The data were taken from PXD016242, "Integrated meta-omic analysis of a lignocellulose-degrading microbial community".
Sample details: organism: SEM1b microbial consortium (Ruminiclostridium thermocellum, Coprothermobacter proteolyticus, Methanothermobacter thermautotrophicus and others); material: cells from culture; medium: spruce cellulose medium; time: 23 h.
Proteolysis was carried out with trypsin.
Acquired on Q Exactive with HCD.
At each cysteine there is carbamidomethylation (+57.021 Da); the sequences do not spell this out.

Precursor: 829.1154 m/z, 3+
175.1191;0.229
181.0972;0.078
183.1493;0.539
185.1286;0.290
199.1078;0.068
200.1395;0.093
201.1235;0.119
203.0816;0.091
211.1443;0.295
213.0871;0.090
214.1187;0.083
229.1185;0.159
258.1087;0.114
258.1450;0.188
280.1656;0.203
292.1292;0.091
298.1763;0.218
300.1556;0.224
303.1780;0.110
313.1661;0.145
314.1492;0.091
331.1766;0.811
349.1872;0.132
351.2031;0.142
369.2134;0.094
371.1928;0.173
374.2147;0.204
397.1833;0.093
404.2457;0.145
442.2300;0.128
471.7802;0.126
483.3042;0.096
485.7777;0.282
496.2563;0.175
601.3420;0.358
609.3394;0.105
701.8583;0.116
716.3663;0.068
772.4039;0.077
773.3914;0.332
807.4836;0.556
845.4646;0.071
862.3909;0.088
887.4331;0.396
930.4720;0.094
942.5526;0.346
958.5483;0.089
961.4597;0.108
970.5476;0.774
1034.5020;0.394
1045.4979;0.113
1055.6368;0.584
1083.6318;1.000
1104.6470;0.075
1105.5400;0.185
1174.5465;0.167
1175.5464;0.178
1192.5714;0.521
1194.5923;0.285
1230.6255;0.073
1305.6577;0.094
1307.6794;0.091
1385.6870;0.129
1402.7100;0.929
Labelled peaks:
175.1191 → y1 +R
303.1780 → y2 +Q
374.2147 → y3 +A
601.3420 → y5 +NI
716.3663 → y6 +D
773.3914 → y7 +G
887.4331 → y8 +N
1034.5020 → y9 +F
1105.5400 → y10 +A
1192.5714 → y11 +S
1305.6577 → y12 +I
1402.7100 → y13 +P
701.8583 → y13^2
214.1187 → b2 +VN
483.3042 → b4 +IR
807.4836 → b7 +PIN
404.2457 → b7^2
970.5476 → b8 +Y
485.7777 → b8^2
1083.6318 → b9 +I
1175.5464 → y11-NH3
1385.6870 → y13-NH3
942.5526 → a8
1055.6368 → a9
183.1493 → PI-CO internal
185.1286 → IA internal
201.1235 → IS internal
211.1443 → PI internal
280.1656 → PIS-H2O internal
298.1763 → PIS internal
369.2134 → PISA internal
Candidate peptides:
1. VNIRPINYIPISAFNGDNIAQR	0.99
Monoisotopic mass: 2484.3237 Da; Precursor error: +0.3 ppm; Intensity explained: 68%; Cleavages seen: 16 of 21; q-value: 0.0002; Source protein: sulfate adenylyltransferase (Cthe_2537, A3DIG0); Taxon: Acetivibrio thermocellus; Residues whose order the peaks leave open: V1-N2, I3-R4, P5-N7, N18-I19